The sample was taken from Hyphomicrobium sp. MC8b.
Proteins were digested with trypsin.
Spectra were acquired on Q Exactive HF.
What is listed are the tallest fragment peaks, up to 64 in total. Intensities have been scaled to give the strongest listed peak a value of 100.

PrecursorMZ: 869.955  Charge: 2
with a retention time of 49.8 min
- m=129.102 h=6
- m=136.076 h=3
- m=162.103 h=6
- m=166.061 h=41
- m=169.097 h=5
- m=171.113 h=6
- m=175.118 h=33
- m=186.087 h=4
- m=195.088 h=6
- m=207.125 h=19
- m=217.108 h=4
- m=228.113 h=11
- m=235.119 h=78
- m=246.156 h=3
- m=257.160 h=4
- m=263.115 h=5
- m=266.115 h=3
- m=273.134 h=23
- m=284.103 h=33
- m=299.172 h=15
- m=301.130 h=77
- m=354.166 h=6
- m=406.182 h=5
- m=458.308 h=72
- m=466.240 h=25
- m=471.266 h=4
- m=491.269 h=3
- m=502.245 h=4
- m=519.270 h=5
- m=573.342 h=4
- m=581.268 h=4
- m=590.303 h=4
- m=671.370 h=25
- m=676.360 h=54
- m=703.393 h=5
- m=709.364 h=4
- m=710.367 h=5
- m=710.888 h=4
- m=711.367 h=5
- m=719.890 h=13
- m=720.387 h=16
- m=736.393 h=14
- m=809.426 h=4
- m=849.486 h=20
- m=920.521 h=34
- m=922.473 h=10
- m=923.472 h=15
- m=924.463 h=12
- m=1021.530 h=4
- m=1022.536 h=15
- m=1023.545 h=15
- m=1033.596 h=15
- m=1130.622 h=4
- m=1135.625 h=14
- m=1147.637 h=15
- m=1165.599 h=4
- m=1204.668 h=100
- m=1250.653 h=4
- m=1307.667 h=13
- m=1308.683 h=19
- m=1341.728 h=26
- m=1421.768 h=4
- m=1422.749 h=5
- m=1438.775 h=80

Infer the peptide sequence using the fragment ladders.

The precursor m/z of 869.955 at charge 2+ translates to a neutral mass of 1737.895 Da.

Beginning at water plus a proton (19.018), read the y ions from the C-terminus:
y1 175.118: +156.100 = R
y ion 458.308: +283.190 = a stretch of undetermined residues
y ion 573.342: +115.034 = D
y ion 736.393: +163.051 = Y
y ion 849.486: +113.093 = L/I
y ion 920.521: +71.035 = A
y ion 1033.596: +113.075 = L/I
y ion 1147.637: +114.041 = N
y ion 1204.668: +57.031 = G
y ion 1341.728: +137.060 = H
y ion 1438.775: +97.047 = P
What is left from the last y ion to MH+: 300.13 = possibly H + Y, or N + W

Result: (300.13 Da)PHGNLALYD(283.190 Da)R, incomplete where a mass is shown. Each L may be isoleucine.

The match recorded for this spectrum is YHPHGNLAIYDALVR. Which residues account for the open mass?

- YH: calculated 300.122, observed 300.13
- ALV: calculated 283.190, observed 283.190
Its calculated mass is 1737.895 Da, and the precursor gives 1737.895.

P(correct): 99%
Assigned peaks:
136.08 imm. Y
175.12 y1
195.09 HG internal
207.13 HP-CO internal
235.12 HP internal
257.16 y2-NH3
273.13 a2
299.17 NLA internal
301.13 b2
406.18 PHGN internal
458.31 y4
519.27 PHGNL internal
573.34 y5
590.30 PHGNLA internal
671.37 y12^2
710.89 y13-H2O^2
711.37 y13-NH3^2
719.89 y13^2
720.39 y13^2+i
736.39 y6
849.49 y7
920.52 y8
1033.60 y9
1130.62 y10-NH3
1147.64 y10
1204.67 y11
1341.73 y12
1421.77 y13-NH3
1438.78 y13